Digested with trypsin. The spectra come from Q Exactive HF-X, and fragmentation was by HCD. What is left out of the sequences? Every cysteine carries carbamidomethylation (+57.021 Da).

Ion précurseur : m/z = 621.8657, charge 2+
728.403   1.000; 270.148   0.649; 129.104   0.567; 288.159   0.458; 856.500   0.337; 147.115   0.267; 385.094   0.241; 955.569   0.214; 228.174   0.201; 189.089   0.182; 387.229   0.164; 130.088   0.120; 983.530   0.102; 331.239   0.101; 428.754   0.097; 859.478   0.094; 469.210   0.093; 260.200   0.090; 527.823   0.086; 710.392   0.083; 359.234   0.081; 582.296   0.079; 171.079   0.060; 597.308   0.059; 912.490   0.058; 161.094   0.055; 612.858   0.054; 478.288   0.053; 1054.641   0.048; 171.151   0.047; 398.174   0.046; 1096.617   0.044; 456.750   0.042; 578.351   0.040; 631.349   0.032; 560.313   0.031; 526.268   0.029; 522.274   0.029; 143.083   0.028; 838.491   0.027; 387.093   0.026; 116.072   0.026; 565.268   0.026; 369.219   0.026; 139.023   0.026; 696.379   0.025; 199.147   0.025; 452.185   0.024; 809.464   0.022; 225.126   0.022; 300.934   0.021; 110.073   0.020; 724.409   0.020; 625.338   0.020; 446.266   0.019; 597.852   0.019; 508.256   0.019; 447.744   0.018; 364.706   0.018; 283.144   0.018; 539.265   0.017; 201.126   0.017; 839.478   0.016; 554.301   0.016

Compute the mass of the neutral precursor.
The expression (m/z − 1.00728) × 2 evaluates to 1241.717 Da.

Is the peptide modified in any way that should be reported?
Negative.

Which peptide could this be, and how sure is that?
STVVKPANDAIK, probability 0.99

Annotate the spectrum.
m/z 147.115: y1
m/z 260.200: y2
m/z 331.239: y3
m/z 446.266: y4
m/z 560.313: y5
m/z 631.349: y6
m/z 728.403: y7
m/z 364.706: y7++
m/z 856.500: y8
m/z 428.754: y8++
m/z 955.569: y9
m/z 478.288: y9++
m/z 1054.641: y10
m/z 527.823: y10++
m/z 578.351: y11++
m/z 189.089: b2
m/z 288.159: b3
m/z 387.229: b4
m/z 912.490: b9
m/z 456.750: b9++
m/z 983.530: b10
m/z 1096.617: b11
m/z 129.104: y1-H2O
m/z 130.088: y1-NH3
m/z 710.392: y7-H2O
m/z 838.491: y8-H2O
m/z 839.478: y8-NH3
m/z 171.079: b2-H2O
m/z 270.148: b3-H2O
m/z 369.219: b4-H2O
m/z 447.744: b9-H2O++
m/z 161.094: a2
m/z 359.234: a4
m/z 612.858: prec-H2O++
m/z 171.151: int VV-CO
m/z 199.147: int VV
m/z 201.126: int TV
m/z 228.174: int VK
m/z 283.144: int PAN
m/z 398.174: int PAND
m/z 469.210: int PANDA
m/z 582.296: int PANDAI

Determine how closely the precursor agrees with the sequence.
Theory gives m/z 621.8563; the error is then +15.2 ppm.

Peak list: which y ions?
y1, y2, y3, y4, y5, y6, y7, y8, y9, y10 and y11.

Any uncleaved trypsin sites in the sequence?
No missed cleavages.

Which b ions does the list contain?
b2, b3, b4, b9, b10 and b11.